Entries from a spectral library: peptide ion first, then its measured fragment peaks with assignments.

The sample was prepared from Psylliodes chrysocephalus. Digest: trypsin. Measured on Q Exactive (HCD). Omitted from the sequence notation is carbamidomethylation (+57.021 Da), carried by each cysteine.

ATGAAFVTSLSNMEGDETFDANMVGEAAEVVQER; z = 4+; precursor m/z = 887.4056
258.110	6	internal QE
290.118	7	?
301.152	10	b4+
304.161	11	y2+
354.178	7	b5-H2O+
372.188	11	b5+
385.183	9	?
403.200	5	?
432.219	26	y3+
451.235	7	y8++
484.245	7	?
501.249	10	b6-H2O+
502.261	5	?
519.256	15	b6+
531.291	39	y4+
547.293	5	?
590.332	5	a7+
600.313	13	b7-H2O+
618.328	17	b7+
630.360	31	y5+
660.389	12	?
701.366	11	b8-H2O+
719.380	8	b8+
749.385	10	?
759.401	38	y6+
767.389	5	?
773.470	6	?
788.398	5	b9-H2O+
793.384	6	?
830.438	52	y7+
872.549	13	?
878.446	6	?
883.452	7	y8-H2O+
892.454	7	?
901.032	6	?
901.476	47	y8+
919.488	9	b10+
929.532	9	?
966.002	7	?
969.455	6	?
972.629	8	?
988.518	8	b11-H2O+
1006.519	5	b11+
1015.529	6	?
1030.517	16	y9+
1039.532	7	?
1070.114	7	?
1070.575	12	?
1071.564	6	?
1079.558	8	?
1087.537	100	y10+
1102.565	9	b12-H2O+
1120.554	9	b12+
1126.577	9	?
1127.557	7	?
1174.643	6	?
1181.599	5	?
1186.605	31	y11+
1223.610	6	a13+
1240.595	14	?
1251.608	5	b13+
1317.642	8	y12+
1371.635	13	?
1431.713	7	?
Confidence: 0.99

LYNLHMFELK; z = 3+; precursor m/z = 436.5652
110.072	15	imm(H)
120.081	14	imm(F)
127.087	5	?
129.102	20	y1-H2O+
130.086	12	y1-NH3+
136.076	50	imm(Y)
141.102	3	?
142.086	3	?
147.113	21	y1+
155.081	6	?
155.118	5	?
169.097	3	?
173.128	5	?
175.119	3	?
183.113	5	?
187.108	100	?
199.180	4	?
200.139	31	?
201.123	5	?
215.103	20	?
218.150	13	?
228.135	5	?
229.117	4	?
233.091	3	?
242.186	4	y2-H2O+
249.159	18	a2+
251.150	3	?
260.197	22	y2+
261.087	3	?
266.161	3	?
269.106	3	?
278.114	19	?
284.170	5	?
317.216	7	?
322.187	8	?
328.186	3	?
342.203	9	?
365.190	4	internal NLH
383.193	4	?
391.196	3	b3+
399.223	5	?
402.707	13	y6++
408.159	3	internal MFE
430.301	8	?
459.249	5	y7++
464.238	3	?
464.742	4	?
500.261	3	?
516.270	9	y8++
536.309	6	y4+
539.816	4	?
545.219	4	internal HMFE
545.328	15	?
589.289	4	y9-NH3++
597.802	13	y9++
658.305	4	?
658.413	50	?
659.297	3	?
667.350	10	y5+
672.466	3	?
772.347	3	?
804.408	13	y6+
917.493	4	y7+
935.412	5	?
Confidence: 0.99

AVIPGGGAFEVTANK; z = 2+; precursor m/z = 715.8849
101.071	2	?
110.071	6	?
120.081	5	imm(F)
127.087	2	internal PG-CO
129.102	10	y1-H2O+
130.086	3	y1-NH3+
136.076	3	?
143.118	11	a2+
147.113	6	y1+
155.081	7	internal PG
171.113	32	b2+
199.180	3	?
212.103	4	internal PGG
216.097	4	?
221.128	13	?
226.118	2	?
233.165	2	?
239.175	3	?
249.123	10	?
260.197	6	?
261.156	5	y2+
263.140	2	?
269.124	3	internal PGGG
284.197	7	b3+
305.118	2	?
312.166	3	?
332.193	3	y3+
340.161	8	internal PGGGA
341.219	2	?
433.241	7	y4+
458.260	3	?
459.236	2	?
487.229	3	internal PGGGAF
532.308	5	y5+
533.295	2	?
536.805	3	?
546.779	3	?
547.283	4	?
565.289	2	y12-H2O++
565.784	2	?
574.291	100	y12++
616.269	6	?
630.832	8	y13++
661.351	4	y6+
687.345	2	?
808.421	7	y7+
816.396	3	?
856.421	2	?
867.403	2	?
869.419	3	?
887.417	3	?
889.495	2	?
891.944	3	?
936.477	3	y9+
938.440	4	?
948.479	2	?
955.500	2	?
993.499	7	y10+
1001.470	2	?
1050.522	16	y11+
1072.603	3	?
1129.565	2	y12-H2O+
1130.550	2	y12-NH3+
1147.574	40	y12+
Confidence: 0.99

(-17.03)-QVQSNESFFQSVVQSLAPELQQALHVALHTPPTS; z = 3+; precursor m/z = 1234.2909
313.113	9	internal SNE-H2O
331.124	15	internal SNE
339.166	57	b3+
369.141	16	?
383.192	9	y4-H2O+
401.203	100	y4+
426.198	12	b4+
490.224	19	?
500.180	20	?
502.252	10	y5+
522.230	13	b5-H2O+
540.239	11	b5+
613.265	25	?
639.307	7	y6+
646.316	8	?
651.270	7	b6-H2O+
669.284	100	b6+
721.281	11	?
726.350	12	?
738.306	24	b7-H2O+
739.295	12	b7-NH3+
747.367	14	?
756.316	12	b7+
823.450	8	?
840.363	7	?
846.435	15	?
885.372	33	b8-H2O+
910.990	9	y17-H2O++
911.478	8	y17-NH3++
919.993	64	y17++
955.512	35	y18++
1046.541	8	?
1050.452	10	b9+
1055.568	22	y20++
1059.556	12	y10+
1110.596	9	y21-H2O++
1111.093	14	y21-NH3++
1117.582	7	?
1119.598	20	y21++
1169.136	34	y22++
1170.116	9	?
1218.680	10	y23++
1219.160	10	?
1243.674	7	y12+
1262.184	25	y24++
1317.701	16	y25-NH3++
1318.184	9	?
1326.214	14	y25++
1331.595	9	?
1399.736	25	y26++
1438.772	10	?
1473.289	13	y27++
1473.760	12	?
1499.775	7	?
1509.776	9	?
1516.784	17	y28++
1609.756	12	?
1723.833	12	?
1836.923	10	?
1838.983	51	y17+
1839.963	32	?
1840.924	8	?
1910.047	11	?
1911.002	10	?
Confidence: 0.99

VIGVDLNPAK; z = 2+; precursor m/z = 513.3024
72.081	11	imm(V)
86.097	31	imm(L/I)
86.103	1	?
89.597	1	?
89.603	1	?
120.073	2	?
120.081	100	?
129.102	4	y1-H2O+
136.075	2	?
147.113	3	y1+
175.119	6	?
185.165	54	a2+
191.117	55	?
213.159	14	b2+
219.113	23	?
229.116	1	?
230.077	1	?
235.107	6	?
244.164	3	?
270.180	5	b3+
276.135	2	?
301.114	2	?
306.158	1	?
315.201	15	y3+
429.243	3	y4+
444.214	1	?
462.249	5	?
463.249	5	?
464.249	7	?
542.328	3	y5+
575.333	4	?
576.335	7	?
577.332	11	?
657.350	5	y6+
671.365	1	?
692.356	3	?
748.386	2	?
749.382	5	?
789.375	1	?
804.403	4	?
805.405	19	?
806.404	51	?
813.445	29	y8+
876.443	5	?
877.443	18	?
926.523	1	y9+
Confidence: 0.99

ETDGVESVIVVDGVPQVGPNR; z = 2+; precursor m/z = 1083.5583
175.119	8	y1+
226.118	12	internal PQ
354.177	14	?
385.135	9	b4-H2O+
386.214	5	y3+
403.145	5	b4+
423.132	5	?
443.236	27	y4+
453.343	10	?
456.210	10	?
459.265	5	?
467.261	7	?
474.219	7	a5+
484.204	17	b5-H2O+
502.214	15	b5+
542.303	6	y5+
571.238	4	?
613.241	8	b6-H2O+
631.252	9	b6+
670.305	7	?
682.256	4	?
700.262	8	?
718.289	6	b7+
750.383	4	y7-NH3+
767.416	100	y7+
771.355	4	?
781.334	10	?
799.343	18	b8-H2O+
817.352	13	b8+
836.423	8	?
866.477	5	y8+
912.435	9	b9-H2O+
923.506	41	y9+
930.446	10	b9+
938.977	5	?
947.489	13	?
989.003	5	?
998.008	4	?
1011.497	7	b10-H2O+
1020.529	3	y10-H2O+
1029.498	7	b10+
1038.534	39	y10+
1074.030	4	?
1075.009	4	?
1137.600	49	y11+
1177.603	4	?
1178.587	9	?
1203.566	6	?
1236.667	56	y12+
1278.624	4	?
1279.658	10	?
1300.633	4	b13+
1349.753	58	y13+
1425.702	4	?
1426.712	16	?
1427.712	24	?
1448.820	11	y14+
1535.859	14	y15+
1539.784	6	?
1540.797	8	?
1664.899	14	y16+
1665.936	8	?
1667.856	4	?
1668.848	8	?
Confidence: 0.99